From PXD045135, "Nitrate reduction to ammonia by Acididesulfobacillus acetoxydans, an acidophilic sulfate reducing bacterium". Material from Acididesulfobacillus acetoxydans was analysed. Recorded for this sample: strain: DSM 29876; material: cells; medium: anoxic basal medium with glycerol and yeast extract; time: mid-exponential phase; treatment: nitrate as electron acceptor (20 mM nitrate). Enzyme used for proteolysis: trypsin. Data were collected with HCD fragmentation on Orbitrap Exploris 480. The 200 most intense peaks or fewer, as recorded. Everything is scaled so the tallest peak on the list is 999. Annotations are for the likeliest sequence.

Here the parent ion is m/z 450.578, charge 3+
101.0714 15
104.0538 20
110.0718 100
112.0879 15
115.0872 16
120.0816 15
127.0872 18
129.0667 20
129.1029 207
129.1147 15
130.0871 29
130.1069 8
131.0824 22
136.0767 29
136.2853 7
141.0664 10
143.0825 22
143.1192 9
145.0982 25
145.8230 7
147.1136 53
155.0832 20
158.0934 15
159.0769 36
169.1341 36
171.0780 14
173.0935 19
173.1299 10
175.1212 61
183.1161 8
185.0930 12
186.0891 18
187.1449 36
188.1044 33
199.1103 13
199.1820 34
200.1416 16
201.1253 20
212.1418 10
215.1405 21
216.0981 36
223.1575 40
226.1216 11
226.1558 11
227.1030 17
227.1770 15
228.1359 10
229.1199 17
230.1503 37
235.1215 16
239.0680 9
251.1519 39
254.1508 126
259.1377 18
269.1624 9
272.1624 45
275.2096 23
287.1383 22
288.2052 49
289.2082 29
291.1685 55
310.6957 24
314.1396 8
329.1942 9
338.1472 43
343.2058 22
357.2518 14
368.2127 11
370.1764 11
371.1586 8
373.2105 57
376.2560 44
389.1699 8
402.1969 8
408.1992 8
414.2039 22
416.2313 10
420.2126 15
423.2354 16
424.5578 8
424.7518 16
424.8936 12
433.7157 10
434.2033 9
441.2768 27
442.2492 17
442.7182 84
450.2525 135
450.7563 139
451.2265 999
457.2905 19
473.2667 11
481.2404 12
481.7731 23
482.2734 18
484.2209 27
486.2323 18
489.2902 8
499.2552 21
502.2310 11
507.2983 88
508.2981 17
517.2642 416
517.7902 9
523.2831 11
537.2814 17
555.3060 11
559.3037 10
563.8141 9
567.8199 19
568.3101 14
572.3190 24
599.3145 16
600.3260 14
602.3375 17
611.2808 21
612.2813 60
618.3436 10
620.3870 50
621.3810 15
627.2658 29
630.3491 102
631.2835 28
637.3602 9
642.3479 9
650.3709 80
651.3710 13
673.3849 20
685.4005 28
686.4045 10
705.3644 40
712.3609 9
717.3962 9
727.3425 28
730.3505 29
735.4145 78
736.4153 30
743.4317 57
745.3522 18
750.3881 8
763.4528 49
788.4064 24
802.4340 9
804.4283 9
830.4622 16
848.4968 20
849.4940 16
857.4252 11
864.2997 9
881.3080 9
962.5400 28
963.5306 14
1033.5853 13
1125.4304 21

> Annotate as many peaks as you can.
147.1136,y1
275.2096,y2
376.2560,y3
507.2983,y4
254.1508,y4++
620.3870,y5
310.6957,y5++
735.4145,y6
368.2127,y6++
848.4968,y7
424.7518,y7++
962.5400,y8
481.7731,y8++
1033.5853,y9
567.8199,y10++
618.3436,y11++
216.0981,b2
502.2310,b5
730.3505,b7
129.1029,y1-H2O
130.0871,y1-NH3
489.2902,y4-H2O
717.3962,y6-H2O
416.2313,y7-NH3++
473.2667,y8-NH3++
559.3037,y10-NH3++
370.1764,b4-H2O
371.1586,b4-NH3
484.2209,b5-H2O
188.1044,a2
287.1383,int. TAN
414.2039,int. ANID
104.0538,imm(M)
130.1069,y1-H2O isotope
482.2734,y8++ isotope
508.2981,y4 isotope
736.4153,y6 isotope
849.4940,y7 isotope

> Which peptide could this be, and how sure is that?
1) NTTANIDIMTKK (confidence 0.99)
Likely interfering peptide: ASLIPESGK/2 at m/z 451.26, with b2 159.0769, b3 272.1624, y3 291.1685, y4 420.2126, y5 517.2642, y6 630.3491, y7 743.4317, y8 830.4622